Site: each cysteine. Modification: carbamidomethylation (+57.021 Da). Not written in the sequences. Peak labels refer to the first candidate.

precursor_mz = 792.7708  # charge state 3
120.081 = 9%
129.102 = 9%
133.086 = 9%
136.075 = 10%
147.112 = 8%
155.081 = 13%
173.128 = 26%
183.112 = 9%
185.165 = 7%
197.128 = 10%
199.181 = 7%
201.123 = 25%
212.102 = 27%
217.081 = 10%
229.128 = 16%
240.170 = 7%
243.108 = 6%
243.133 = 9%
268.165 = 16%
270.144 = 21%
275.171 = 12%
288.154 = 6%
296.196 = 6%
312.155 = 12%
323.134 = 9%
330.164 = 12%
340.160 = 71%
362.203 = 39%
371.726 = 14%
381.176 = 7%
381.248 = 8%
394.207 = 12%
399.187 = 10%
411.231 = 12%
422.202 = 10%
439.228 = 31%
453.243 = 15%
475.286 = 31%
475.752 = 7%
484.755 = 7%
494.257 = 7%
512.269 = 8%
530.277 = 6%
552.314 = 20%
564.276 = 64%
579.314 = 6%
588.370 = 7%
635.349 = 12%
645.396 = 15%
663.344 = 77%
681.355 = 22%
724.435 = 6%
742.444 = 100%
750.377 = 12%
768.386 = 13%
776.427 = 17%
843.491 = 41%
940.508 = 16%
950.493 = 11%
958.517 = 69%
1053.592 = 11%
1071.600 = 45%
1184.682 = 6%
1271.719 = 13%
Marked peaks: 147.11 y_1; 275.17 y_3; 362.20 y_4; 475.29 y_5; 588.37 y_6; 645.40 y_7; 742.44 y_8; 371.73 y_8²⁺; 843.49 y_9; 958.52 y_10; 1071.60 y_11; 1184.68 y_12; 1271.72 y_13; 564.28 b_5; 663.34 b_6; 776.43 b_7; 129.10 y_1-H2O; 201.12 y_2-NH3; 724.44 y_8-H2O; 940.51 y_10-H2O; 1053.59 y_11-H2O; 197.13 a_2; 635.35 a_6; 155.08 PG internal; 212.10 PN internal; 217.08 ES internal; 243.11 NQ internal; 243.13 LE internal; 268.17 PGI internal; 270.14 SIS-H2O internal; 288.15 SIS internal; 312.16 LES-H2O internal; 330.16 LES internal; 340.16 PNQ internal; 381.25 PGIL internal; 439.23 PNQV internal; 453.24 LPNQ internal; 552.31 PNQVL internal; 681.36 PNQVLE internal
Best candidate: (-17.03)-QLPNQVLESISIIDTPGILSGAK (confidence 0.99)
Mass error: -1.8 ppm
Bond coverage: 15 of 22
Protein match: EH domain-containing protein 2 (EHD2, Q9NZN4)
Species: Homo sapiens
Measured neutral mass: 2375.291 Da

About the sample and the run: The sample was sourced from Homo sapiens. The sample: material: breast tumour tissue (FFPE) spiked with super-SILAC mix. Tandem mass spectra were obtained by HCD.